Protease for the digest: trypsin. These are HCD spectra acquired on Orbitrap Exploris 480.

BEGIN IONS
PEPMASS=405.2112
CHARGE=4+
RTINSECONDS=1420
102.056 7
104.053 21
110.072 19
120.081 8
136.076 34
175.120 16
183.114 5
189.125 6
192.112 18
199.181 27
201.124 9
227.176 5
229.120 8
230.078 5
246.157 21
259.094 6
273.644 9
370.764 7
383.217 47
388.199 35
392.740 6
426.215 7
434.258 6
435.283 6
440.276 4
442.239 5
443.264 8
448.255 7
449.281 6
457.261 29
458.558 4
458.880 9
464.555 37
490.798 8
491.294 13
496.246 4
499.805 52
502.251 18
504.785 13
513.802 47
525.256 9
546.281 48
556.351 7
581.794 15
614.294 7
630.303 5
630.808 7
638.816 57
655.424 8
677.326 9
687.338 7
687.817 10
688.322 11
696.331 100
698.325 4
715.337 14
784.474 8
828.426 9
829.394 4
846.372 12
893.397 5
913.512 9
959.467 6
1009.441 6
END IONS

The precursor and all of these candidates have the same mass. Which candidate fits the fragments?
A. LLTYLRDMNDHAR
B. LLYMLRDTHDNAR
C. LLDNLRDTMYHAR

C, that is, LLDNLRDTMYHAR.

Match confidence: 99%
Marked peaks: 104.053: imm(M), 110.072: imm(H), 136.076: imm(Y), 175.120: y1+, 192.112: y3++, 199.181: a2+, 201.124: LD-CO internal, 227.176: b2+, 229.120: LD internal, 230.078: DN internal, 246.157: y2+, 273.644: y4++, 383.217: y3+, 388.199: y9+++, 426.215: y10+++, 464.555: y11+++, 502.251: y12+++, 525.256: y8++, 546.281: y4+, 581.794: y9++, 630.303: y10-NH3++, 630.808: y10-NH3++ iso1, 638.816: y10++, 677.326: y5+, 687.817: y11-NH3++, 688.322: y11-NH3++ iso1, 696.331: y11++, 893.397: y7+